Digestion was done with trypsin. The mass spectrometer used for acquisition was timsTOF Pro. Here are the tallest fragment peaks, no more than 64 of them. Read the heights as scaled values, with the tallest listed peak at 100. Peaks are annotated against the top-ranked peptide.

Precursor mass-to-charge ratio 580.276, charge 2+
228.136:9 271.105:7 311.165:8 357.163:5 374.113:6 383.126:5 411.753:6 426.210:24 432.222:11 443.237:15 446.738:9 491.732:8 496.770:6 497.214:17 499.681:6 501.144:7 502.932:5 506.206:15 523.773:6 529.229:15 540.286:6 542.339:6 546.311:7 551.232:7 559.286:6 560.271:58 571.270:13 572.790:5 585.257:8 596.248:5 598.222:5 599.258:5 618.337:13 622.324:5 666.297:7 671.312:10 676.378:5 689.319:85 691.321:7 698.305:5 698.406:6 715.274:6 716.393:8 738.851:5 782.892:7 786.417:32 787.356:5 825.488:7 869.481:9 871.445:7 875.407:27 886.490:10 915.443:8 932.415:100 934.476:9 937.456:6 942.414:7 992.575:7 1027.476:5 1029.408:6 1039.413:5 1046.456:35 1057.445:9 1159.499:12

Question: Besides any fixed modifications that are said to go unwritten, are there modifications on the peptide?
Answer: Negative.

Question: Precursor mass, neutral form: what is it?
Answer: 1158.537 Da [(m/z − 1.00728) × 2].

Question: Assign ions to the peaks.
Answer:
- 228.136: b2
- 432.222: y4
- 560.271: y6
- 571.270: prec-H2O++
- 671.312: y7-H2O
- 689.319: y7
- 875.407: y8
- 932.415: y9
- 1046.456: y10

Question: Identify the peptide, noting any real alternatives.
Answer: LNGWEGADAAR (99%)

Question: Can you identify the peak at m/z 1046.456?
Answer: Ion y10 is the peak at m/z 1046.456: the last 10 residues (NGWEGADAAR), charge 1+.